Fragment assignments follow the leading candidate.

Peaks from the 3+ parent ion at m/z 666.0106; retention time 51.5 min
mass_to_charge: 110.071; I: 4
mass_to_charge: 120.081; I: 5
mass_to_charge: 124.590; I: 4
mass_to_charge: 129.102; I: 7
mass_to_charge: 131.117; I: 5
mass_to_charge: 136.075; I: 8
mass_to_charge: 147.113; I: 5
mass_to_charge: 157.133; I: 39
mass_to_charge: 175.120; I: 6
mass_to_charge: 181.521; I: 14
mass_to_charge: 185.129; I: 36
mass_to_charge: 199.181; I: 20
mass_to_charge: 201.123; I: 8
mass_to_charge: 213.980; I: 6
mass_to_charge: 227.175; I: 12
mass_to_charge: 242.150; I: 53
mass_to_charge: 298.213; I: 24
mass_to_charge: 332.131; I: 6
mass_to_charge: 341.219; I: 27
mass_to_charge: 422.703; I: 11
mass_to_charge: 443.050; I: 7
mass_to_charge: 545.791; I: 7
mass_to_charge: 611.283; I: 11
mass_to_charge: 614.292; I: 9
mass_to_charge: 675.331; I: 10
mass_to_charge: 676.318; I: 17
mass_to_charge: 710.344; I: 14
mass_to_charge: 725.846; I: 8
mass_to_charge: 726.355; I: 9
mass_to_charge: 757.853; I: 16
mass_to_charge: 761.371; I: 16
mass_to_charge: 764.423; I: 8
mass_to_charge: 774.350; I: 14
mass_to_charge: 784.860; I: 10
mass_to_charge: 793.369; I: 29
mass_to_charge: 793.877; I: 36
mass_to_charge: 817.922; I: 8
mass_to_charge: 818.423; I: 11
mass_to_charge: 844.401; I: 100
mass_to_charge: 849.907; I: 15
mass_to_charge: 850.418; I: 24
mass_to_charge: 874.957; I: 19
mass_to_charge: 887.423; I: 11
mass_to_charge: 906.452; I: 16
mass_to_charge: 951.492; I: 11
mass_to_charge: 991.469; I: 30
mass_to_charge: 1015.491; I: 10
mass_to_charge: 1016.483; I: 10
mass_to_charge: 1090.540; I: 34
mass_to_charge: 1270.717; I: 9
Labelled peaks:
- 175.120: y1
- 611.283: y5
- 774.350: y6
- 887.423: y7
- 1015.491: y8
- 757.853: y13^2
- 793.369: y14^2
- 849.907: y15^2
- 906.452: y16^2
- 185.129: b2
- 298.213: b3
- 710.344: y6-CH4SO
- 951.492: y8-CH4SO
- 725.846: y13-CH4SO^2
- 761.371: y14-CH4SO^2
- 784.860: y14-NH3^2
- 157.133: a2
- 110.071: immonium H
- 136.075: immonium Y
- 793.877: y14^2 isotope
Candidates:
  AILLATSSSHQIYTM[Oxidation]STR (confidence 0.99)
Mods: oxidation on M15
Formula: C85H142N24O29S
Precursor error: +0.2 ppm
Protein: ER membrane protein complex subunit 1 (TGME49_205740, S8F8Q7)

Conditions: The sample under study is from Toxoplasma gondii ME49. Recorded for this sample: strain: ME49; extract: in-gel tryptic digest. enzyme=trypsin. The spectra were recorded on Orbitrap Eclipse.